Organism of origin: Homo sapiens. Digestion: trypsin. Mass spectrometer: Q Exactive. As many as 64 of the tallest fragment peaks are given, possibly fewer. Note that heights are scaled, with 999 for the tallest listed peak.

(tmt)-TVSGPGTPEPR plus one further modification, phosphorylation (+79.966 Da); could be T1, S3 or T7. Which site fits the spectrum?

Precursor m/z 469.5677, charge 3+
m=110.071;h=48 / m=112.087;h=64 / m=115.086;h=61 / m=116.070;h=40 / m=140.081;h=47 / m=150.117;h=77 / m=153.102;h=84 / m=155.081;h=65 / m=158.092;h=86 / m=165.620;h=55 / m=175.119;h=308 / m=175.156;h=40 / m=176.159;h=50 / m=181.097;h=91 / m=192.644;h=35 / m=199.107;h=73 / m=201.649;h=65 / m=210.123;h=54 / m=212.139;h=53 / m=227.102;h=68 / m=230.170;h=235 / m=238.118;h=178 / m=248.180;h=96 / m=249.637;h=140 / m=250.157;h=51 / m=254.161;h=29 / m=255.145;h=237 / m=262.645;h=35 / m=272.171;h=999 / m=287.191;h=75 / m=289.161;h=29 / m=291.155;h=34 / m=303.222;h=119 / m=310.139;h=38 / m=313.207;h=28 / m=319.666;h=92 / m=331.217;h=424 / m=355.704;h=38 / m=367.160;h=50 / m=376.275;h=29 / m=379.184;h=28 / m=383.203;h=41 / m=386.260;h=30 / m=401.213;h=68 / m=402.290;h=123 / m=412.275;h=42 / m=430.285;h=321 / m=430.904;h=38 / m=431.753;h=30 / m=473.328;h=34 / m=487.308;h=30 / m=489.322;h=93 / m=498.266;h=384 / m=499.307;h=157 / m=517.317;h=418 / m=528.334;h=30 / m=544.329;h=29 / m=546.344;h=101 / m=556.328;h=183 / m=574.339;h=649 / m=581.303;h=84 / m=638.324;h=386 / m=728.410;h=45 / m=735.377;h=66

The peptide is (tmt)-TVSGPGT(ph)PEPR; the site is T7. It is T7, and not S3, that fits b3 at 517.317, b4 at 574.339 and b6 at 728.410. Judged by b1 at 331.217, b3 at 517.317 and b4 at 574.339, the fit is to T7 and not to T1.

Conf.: 0.99
Fragment matches:
  112.087 imm R-NH3
  155.081 int. GP
  158.092 y1-NH3
  175.119 y1
  199.107 int. PE-CO
  227.102 int. PE
  230.170 cleaved tag
  249.637 y4^2+
  254.161 y2-H2O
  255.145 y2-NH3
  272.171 y2
  291.155 y5-H3PO4^2+
  303.222 a1
  319.666 y6-H3PO4^2+
  331.217 b1
  383.203 y3-H2O
  401.213 y3
  402.290 a2
  412.275 b2-H2O
  430.285 b2
  489.322 a3
  498.266 y4
  499.307 b3-H2O
  517.317 b3
  546.344 a4
  556.328 b4-H2O
  574.339 b4
  581.303 y5-H3PO4
  638.324 y6-H3PO4
  728.410 b6
  735.377 y7-H3PO4